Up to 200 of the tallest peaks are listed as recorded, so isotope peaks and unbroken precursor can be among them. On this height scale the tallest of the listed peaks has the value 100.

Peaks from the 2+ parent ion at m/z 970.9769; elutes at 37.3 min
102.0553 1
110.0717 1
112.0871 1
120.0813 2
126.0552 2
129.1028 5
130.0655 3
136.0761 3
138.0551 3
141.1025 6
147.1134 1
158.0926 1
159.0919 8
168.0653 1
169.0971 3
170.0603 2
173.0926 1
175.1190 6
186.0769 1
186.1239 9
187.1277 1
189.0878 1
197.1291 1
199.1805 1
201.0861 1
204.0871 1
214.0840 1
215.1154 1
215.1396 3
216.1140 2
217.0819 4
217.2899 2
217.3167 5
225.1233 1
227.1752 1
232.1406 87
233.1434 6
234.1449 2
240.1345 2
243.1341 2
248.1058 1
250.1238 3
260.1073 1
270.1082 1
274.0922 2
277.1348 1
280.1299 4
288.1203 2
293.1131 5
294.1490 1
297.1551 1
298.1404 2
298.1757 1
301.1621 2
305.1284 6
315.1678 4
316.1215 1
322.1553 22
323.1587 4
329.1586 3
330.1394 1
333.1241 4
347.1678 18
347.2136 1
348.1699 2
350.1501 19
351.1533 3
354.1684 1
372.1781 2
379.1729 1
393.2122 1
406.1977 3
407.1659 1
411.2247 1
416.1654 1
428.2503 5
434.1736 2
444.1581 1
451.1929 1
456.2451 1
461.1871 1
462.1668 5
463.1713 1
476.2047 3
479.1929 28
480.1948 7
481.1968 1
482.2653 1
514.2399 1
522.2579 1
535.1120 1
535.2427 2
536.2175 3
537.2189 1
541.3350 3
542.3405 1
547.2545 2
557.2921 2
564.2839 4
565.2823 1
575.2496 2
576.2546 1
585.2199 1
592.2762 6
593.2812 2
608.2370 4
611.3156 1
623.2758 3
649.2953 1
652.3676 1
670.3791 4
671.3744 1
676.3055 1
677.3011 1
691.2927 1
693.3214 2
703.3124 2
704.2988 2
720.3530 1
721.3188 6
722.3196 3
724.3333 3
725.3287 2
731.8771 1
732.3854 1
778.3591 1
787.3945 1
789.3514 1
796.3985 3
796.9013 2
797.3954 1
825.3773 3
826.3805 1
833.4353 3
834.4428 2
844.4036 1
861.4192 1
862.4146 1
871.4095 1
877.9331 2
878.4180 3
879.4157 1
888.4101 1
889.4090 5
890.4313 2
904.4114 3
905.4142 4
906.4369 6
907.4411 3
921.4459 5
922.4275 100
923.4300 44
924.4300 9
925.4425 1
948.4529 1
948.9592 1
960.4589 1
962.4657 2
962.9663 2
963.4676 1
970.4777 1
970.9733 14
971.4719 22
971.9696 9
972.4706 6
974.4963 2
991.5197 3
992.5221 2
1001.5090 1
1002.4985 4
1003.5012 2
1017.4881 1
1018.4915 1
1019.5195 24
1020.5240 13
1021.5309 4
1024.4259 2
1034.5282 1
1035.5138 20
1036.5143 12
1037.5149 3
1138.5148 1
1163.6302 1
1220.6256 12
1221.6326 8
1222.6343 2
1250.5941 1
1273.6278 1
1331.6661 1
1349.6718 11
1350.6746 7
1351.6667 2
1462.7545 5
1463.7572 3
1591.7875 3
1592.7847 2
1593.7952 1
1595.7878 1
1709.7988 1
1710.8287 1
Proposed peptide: WYEIEK(+58.01)IPTTFENGR
Probability correct: 75%
Precursor neutral mass: 1939.939 Da
Ions assigned: 102.0553 -> imm E; 112.0871 -> imm R-NH3; 120.0813 -> imm F; 136.0761 -> imm Y; 158.0926 -> y1-NH3; 159.0919 -> imm W; 175.1190 -> y1; 215.1154 -> y2-NH3; 215.1396 -> int. EI-CO; 225.1233 -> int. EI-H2O; 232.1406 -> y2; 233.1434 -> y2 M+1; 234.1449 -> y2 M+2; 243.1341 -> int. EI; 293.1131 -> int. YE; 322.1553 -> a2; 323.1587 -> a2 M+1; 329.1586 -> y3-NH3; 350.1501 -> b2; 351.1533 -> b2 M+1; 354.1684 -> int. EIE-H2O; 372.1781 -> int. EIE; 406.1977 -> int. YEI; 451.1929 -> a3; 461.1871 -> b3-H2O; 479.1929 -> b3; 480.1948 -> b3 M+1; 481.1968 -> b3 M+2; 535.2427 -> int. YEIE; 564.2839 -> a4; 565.2823 -> a4 M+1; 592.2762 -> b4; 593.2812 -> b4 M+1; 693.3214 -> a5; 703.3124 -> b5-H2O; 721.3188 -> b5; 722.3196 -> b5 M+1; 731.8771 -> y12^2; 732.3854 -> y12^2 M+1; 787.3945 -> y13-H2O^2; 796.3985 -> y13^2; 796.9013 -> y13^2 M+1; 877.9331 -> y14^2; 889.4090 -> b6-H2O; 904.4114 -> y8-NH3; 905.4142 -> y8-NH3 M+1; 921.4459 -> y8; 962.4657 -> precursor-NH3^2; 962.9663 -> precursor-NH3^2 M+1; 963.4676 -> precursor-NH3^2 M+2; 970.9733 -> precursor^2; 971.4719 -> precursor^2 M+1; 971.9696 -> precursor^2 M+2; 972.4706 -> precursor^2 M+3; 1002.4985 -> b7-H2O; 1003.5012 -> b7-H2O M+1; 1034.5282 -> y9; 1220.6256 -> y10; 1221.6326 -> y10 M+1; 1222.6343 -> y10 M+2; 1331.6661 -> y11-H2O; 1349.6718 -> y11; 1350.6746 -> y11 M+1; 1351.6667 -> y11 M+2; 1462.7545 -> y12; 1463.7572 -> y12 M+1; 1591.7875 -> y13; 1592.7847 -> y13 M+1; 1593.7952 -> y13 M+2; 1709.7988 -> b13

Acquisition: In terms of species, the sample is from Homo sapiens. Sample details: material: HDL from plasma; clinical group: hemodialysis, non-diabetic. enzyme=trypsin. Instrument | Q Exactive.